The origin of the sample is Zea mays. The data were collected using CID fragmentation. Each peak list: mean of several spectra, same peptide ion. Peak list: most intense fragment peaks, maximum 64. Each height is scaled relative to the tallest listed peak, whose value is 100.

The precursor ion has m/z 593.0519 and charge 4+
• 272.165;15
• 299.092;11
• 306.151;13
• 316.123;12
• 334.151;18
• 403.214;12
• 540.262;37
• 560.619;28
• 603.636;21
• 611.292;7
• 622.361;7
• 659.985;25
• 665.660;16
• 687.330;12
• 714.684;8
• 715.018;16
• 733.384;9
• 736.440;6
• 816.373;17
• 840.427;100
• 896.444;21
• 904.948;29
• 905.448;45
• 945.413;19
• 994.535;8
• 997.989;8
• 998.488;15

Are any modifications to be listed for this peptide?
Negative.

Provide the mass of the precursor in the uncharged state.
2368.178 Da. Working: subtract the proton mass 1.00728 from the m/z, then multiply by 4.

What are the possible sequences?
1) GAVFWEPGRPLTLEEFHMPR - 99%

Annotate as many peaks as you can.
[(272.17, "y2"), (403.21, "y3"), (540.26, "y4"), (687.33, "y5"), (816.37, "y6"), (945.41, "y7"), (840.43, "y14^2+"), (560.62, "y14^3+"), (904.95, "y15^2+"), (603.64, "y15^3+"), (997.99, "y16^2+"), (665.66, "y16^3+"), (714.68, "y17^3+"), (896.44, "y15-NH3^2+"), (306.15, "internal FW-CO"), (316.12, "internal WE"), (334.15, "internal FW"), (622.36, "internal PGRPLT"), (715.02, "y17^3+ M+1"), (905.45, "y15^2+ M+1"), (998.49, "y16^2+ M+1")]

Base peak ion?
The peak at m/z 840.427 is y14^2+: the last 14 residues (PGRPLTLEEFHMPR), charge 2+.